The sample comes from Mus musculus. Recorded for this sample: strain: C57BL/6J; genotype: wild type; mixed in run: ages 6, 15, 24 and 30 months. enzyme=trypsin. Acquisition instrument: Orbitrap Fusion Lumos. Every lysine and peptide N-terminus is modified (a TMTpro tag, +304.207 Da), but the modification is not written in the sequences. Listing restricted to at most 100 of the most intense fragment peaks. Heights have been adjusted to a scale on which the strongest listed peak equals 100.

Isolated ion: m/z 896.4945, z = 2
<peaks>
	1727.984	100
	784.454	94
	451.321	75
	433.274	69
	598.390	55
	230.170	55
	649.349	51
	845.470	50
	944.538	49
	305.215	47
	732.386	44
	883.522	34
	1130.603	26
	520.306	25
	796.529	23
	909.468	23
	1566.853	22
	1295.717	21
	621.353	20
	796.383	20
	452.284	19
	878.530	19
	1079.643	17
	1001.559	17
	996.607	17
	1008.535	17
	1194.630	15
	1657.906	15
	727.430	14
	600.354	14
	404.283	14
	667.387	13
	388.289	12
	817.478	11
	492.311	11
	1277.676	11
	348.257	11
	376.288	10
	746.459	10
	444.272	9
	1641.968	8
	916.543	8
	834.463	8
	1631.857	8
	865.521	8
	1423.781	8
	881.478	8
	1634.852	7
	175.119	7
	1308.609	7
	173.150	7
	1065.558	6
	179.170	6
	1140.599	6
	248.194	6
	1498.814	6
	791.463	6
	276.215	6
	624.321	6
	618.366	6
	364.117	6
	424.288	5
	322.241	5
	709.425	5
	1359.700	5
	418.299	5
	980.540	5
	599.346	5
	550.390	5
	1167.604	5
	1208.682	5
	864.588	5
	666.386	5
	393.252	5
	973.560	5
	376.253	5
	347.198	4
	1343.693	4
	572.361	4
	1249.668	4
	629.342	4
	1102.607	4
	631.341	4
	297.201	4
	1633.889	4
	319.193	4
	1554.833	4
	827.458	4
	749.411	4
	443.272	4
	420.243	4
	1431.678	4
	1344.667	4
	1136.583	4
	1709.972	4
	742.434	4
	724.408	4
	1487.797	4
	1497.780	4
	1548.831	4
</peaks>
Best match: QSEM[Oxidation]LVGEFK (99%)
Modifications: oxidation on M4; Molecular formula: C67[13C]14H132N14[15N]4O24S; Monoisotopic mass: 1790.9734 Da; Precursor mass error: +0.6 ppm; Share of listed intensity explained: 57%; Species: Mus musculus; Order not shown by the fragments: none
Peak identities: 451.321 is y1 | 598.390 is y2 | 727.430 is y3 | 784.454 is y4 | 883.522 is y5 | 996.607 is y6 | 433.274 is b1 | 520.306 is b2 | 649.349 is b3 | 796.383 is b4 | 909.468 is b5 | 1008.535 is b6 | 1065.558 is b7 | 709.425 is y3-H2O | 1079.643 is y7-CH4SO | 1208.682 is y8-CH4SO | 1295.717 is y9-CH4SO | 631.341 is b3-H2O | 732.386 is b4-CH4SO | 845.470 is b5-CH4SO | 944.538 is b6-CH4SO | 1001.559 is b7-CH4SO | 1130.603 is b8-CH4SO | 1277.676 is b9-CH4SO | 492.311 is a2 | 621.353 is a3 | 881.478 is a5 | 980.540 is a6 | 364.117 is int. SEM[Oxidation] | 305.215 is intact tag